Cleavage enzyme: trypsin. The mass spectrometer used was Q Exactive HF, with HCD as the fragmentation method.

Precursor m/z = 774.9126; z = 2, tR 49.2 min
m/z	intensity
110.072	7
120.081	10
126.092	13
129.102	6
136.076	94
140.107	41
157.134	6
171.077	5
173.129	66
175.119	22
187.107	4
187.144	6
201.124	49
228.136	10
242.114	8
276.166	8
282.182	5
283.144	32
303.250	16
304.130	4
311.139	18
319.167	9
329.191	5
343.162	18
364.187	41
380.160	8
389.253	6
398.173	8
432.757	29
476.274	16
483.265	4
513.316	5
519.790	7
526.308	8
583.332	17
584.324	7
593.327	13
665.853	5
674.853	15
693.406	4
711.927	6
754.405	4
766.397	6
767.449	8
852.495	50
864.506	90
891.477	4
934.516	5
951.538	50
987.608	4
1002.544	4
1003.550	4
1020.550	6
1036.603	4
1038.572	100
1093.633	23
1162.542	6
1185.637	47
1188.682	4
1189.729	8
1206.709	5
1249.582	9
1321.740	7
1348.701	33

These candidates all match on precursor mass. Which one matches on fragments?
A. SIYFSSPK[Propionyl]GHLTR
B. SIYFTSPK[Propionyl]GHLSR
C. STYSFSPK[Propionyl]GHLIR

A; SIYFSSPK[Propionyl]GHLTR.

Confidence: 0.90
Ions assigned: 1038.572 is y9, 136.076 is imm(Y), 864.506 is y7, 173.129 is a2, 951.538 is y8, 201.124 is b2, 1185.637 is y10, 364.187 is b3, 1348.701 is y11, 283.144 is internal YF-CO, 432.757 is y7²⁺, 175.119 is y1, 311.139 is internal YF, 583.332 is y5, 476.274 is y8²⁺, 674.853 is y11²⁺, 593.327 is y10²⁺, 120.081 is imm(F), 767.449 is y6, 380.160 is internal YFS-H2O, 526.308 is y4, 398.173 is internal YFS, 276.166 is y2, 110.072 is imm(H), 519.790 is y9²⁺, 584.324 is y10-H2O²⁺, 766.397 is parent-NH3²⁺, 389.253 is y3, 1020.550 is y9-H2O, 282.182 is internal PK[Propionyl], 934.516 is y8-NH3, 665.853 is y11-H2O²⁺